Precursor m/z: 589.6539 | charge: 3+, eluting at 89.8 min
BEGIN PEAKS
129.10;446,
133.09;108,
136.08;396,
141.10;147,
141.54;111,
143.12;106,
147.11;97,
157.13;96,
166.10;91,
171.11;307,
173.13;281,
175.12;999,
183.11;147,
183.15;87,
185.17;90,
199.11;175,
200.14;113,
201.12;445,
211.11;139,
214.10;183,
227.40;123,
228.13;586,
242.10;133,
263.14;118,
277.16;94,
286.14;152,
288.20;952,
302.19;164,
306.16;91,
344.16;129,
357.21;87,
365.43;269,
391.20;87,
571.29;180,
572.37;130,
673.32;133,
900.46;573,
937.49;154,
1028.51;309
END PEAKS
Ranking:
  LNLGLDLQGGIHMVMR, probability 90%
Formula: C76H131N23O21S2
Calculated mass: 1765.9331 Da
Precursor error: +3.8 ppm
Intensity explained: 36%
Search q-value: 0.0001
Observed mass: 1765.940 Da
Matched peaks:
BEGIN PEAKS
129.10;446 n/a,
133.09;108 n/a,
136.08;396 n/a,
141.10;147 n/a,
141.54;111 n/a,
143.12;106 n/a,
147.11;97 n/a,
157.13;96 n/a,
166.10;91 n/a,
171.11;307 n/a,
173.13;281 n/a,
175.12;999 y1,
183.11;147 n/a,
183.15;87 n/a,
185.17;90 n/a,
199.11;175 n/a,
200.14;113 a2,
201.12;445 n/a,
211.11;139 b2-NH3,
214.10;183 n/a,
227.40;123 n/a,
228.13;586 b2,
242.10;133 n/a,
263.14;118 n/a,
277.16;94 n/a,
286.14;152 int. GLD,
288.20;952 n/a,
302.19;164 n/a,
306.16;91 y2,
344.16;129 n/a,
357.21;87 n/a,
365.43;269 n/a,
391.20;87 n/a,
571.29;180 y10++,
572.37;130 n/a,
673.32;133 y5,
900.46;573 y8,
937.49;154 n/a,
1028.51;309 y9
END PEAKS

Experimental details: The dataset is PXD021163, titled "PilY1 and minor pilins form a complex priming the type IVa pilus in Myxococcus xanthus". In terms of species, the sample is from Myxococcus xanthus DK 1622. Conditions of this sample: strain: DK1622 derivative. Proteolysis: trypsin. Acquired on Q Exactive.